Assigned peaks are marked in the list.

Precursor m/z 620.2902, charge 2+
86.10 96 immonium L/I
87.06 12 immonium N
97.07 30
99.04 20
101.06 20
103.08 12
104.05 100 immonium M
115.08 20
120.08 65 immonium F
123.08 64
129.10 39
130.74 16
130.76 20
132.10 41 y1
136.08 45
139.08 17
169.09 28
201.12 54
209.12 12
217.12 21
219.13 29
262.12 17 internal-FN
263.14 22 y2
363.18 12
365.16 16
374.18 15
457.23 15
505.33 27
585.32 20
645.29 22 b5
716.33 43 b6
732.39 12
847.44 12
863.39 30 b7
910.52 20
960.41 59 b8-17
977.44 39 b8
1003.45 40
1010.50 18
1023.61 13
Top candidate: [-17.0265]-QEFKEAFNMI
How sure: 0.99
Mods: cyclisation to pyroglutamate on the N-terminus | Monoisotopic mass: 1238.5642 Da | Error: +1.4 ppm | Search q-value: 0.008 | Precursor neutral mass: 1238.566 Da | Residues whose order the peaks leave open: Q1-E5

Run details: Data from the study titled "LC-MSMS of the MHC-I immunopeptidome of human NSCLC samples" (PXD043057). In terms of species, the sample is from Homo sapiens. Conditions of this sample: material: lung tumor tissue; clinical group: non-small cell lung carcinoma; extract: MHC class I immunoprecipitation (W6/32), eluted peptides. No protease step here; the peptides were measured undigested. Instrument | orbitrap.